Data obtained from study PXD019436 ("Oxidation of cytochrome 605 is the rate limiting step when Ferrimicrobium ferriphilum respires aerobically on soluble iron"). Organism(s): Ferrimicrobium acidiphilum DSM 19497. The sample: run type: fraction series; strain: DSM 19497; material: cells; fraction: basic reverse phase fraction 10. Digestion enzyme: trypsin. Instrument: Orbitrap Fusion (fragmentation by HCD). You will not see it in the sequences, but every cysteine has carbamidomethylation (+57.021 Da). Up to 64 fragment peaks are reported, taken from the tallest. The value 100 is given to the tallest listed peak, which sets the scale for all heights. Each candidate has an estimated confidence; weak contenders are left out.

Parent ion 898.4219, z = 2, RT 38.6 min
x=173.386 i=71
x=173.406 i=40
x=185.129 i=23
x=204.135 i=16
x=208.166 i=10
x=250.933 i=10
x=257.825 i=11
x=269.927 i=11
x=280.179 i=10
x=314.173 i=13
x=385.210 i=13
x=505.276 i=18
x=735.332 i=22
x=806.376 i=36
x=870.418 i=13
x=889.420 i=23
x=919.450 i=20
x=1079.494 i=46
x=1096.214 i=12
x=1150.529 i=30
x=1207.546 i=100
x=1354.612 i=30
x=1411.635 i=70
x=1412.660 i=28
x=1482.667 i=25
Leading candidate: LAEAGFGACLADDMGLGK 0.99
Mods: only the fixed ones
Share of listed intensity explained: 69%
Bonds covered: 12 of 17
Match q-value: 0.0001
Protein: RNA polymerase-associated protein RapA (rapA, A0A0D8FVN3)
Protein's organism: Ferrimicrobium acidiphilum
Measured neutral mass: 1794.829 Da
Order not shown by the fragments: L1-A2, M14-L16, G17-K18
Peaks accounted for: 204.135 = y2 +GK; 505.276 = y5 +MGL; 735.332 = y7 +DD; 806.376 = y8 +A; 919.450 = y9 +L; 1079.494 = y10 +C; 1150.529 = y11 +A; 1207.546 = y12 +G; 1354.612 = y13 +F; 1411.635 = y14 +G; 1482.667 = y15 +A; 185.129 = b2 +LA; 314.173 = b3 +E; 385.210 = b4 +A; 889.420 = precursor-H2O++